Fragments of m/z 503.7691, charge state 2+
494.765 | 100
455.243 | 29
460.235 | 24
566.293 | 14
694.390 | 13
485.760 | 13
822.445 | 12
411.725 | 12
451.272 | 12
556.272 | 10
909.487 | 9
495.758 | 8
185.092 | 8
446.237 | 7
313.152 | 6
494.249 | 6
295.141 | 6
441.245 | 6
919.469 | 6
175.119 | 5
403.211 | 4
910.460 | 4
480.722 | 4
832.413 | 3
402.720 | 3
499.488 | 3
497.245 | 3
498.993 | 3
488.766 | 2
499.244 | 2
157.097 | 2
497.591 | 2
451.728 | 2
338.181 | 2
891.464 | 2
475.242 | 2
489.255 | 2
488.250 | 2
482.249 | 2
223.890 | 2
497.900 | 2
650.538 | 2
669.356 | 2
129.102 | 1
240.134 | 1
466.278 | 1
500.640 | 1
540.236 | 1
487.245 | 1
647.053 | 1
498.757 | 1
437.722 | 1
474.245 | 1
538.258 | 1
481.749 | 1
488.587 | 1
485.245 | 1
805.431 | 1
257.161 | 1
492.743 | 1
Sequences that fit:
#1 PSQKDLYR: 99%
Modified residues: none
Molecular formula: C44H71N13O14
Monoisotopic mass: 1005.5243 Da
Residues the ladder does not order: none
Labelled peaks: a2 (157.097), y1 (175.119), b2 (185.092), int. QK (257.161), b3-H2O (295.141), b3 (313.152), y2 (338.181), y6-H2O 2+ (402.720), y6-NH3 2+ (403.211), y6 2+ (411.725), b4 (441.245), y7-H2O 2+ (446.237), y7 2+ (455.243), p-H2O 2+ (494.765), b5-H2O (538.258), b5 (556.272), y4 (566.293), b6 (669.356), y5 (694.390), y6 (822.445), b7 (832.413), y7-H2O (891.464), y7 (909.487)

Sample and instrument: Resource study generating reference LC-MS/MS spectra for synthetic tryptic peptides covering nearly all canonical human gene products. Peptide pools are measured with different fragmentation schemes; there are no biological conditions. Sample details: run type: standard. MS2 fragmentation method: HCD. No biological sample was used; the peptides were synthesised.